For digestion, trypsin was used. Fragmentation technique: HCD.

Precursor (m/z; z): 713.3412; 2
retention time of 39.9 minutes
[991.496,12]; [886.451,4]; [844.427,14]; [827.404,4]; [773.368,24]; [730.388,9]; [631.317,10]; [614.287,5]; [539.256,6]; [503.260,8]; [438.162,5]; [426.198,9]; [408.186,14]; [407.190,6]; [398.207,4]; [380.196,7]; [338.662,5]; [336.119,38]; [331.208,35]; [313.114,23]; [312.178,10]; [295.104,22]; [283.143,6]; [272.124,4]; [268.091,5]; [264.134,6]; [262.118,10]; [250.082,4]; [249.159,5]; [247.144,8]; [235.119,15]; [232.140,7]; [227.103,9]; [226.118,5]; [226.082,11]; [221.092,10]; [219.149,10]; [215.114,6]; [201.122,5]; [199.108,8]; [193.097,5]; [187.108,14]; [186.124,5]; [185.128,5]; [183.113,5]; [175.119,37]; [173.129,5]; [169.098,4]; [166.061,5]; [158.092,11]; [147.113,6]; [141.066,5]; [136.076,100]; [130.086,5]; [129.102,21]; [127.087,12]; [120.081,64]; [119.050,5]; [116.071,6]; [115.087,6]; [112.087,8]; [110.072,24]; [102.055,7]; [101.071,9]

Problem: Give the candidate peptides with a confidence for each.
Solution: YGDVFNVQGDVGR
Confidence in the match: confident

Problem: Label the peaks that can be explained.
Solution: 101.07 is imm. Q; 112.09 is imm. R-NH3; 120.08 is imm. F; 136.08 is imm. Y; 158.09 is y1-NH3+; 175.12 is y1+; 193.10 is a2+; 215.11 is y2-NH3+; 219.15 is internal-VF-CO; 221.09 is b2+; 232.14 is y2+; 247.14 is internal-VF; 262.12 is internal-FN; 272.12 is internal-GDV; 331.21 is y3+; 336.12 is b3+; 503.26 is y5+; 614.29 is y6-NH3+; 631.32 is y6+; 730.39 is y7+; 827.40 is y8-NH3+; 844.43 is y8+; 991.50 is y9+

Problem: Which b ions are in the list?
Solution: b2 and b3.

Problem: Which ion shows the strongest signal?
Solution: m/z 136.076 is assigned as imm. Y, that is, the immonium ion of tyrosine.

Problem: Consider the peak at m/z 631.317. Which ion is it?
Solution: The peak at m/z 631.317 is the ion y6+, which here means the last 6 residues (QGDVGR), charge 1+.

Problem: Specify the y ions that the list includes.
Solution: y1, y2, y3, y5, y6, y7, y8 and y9.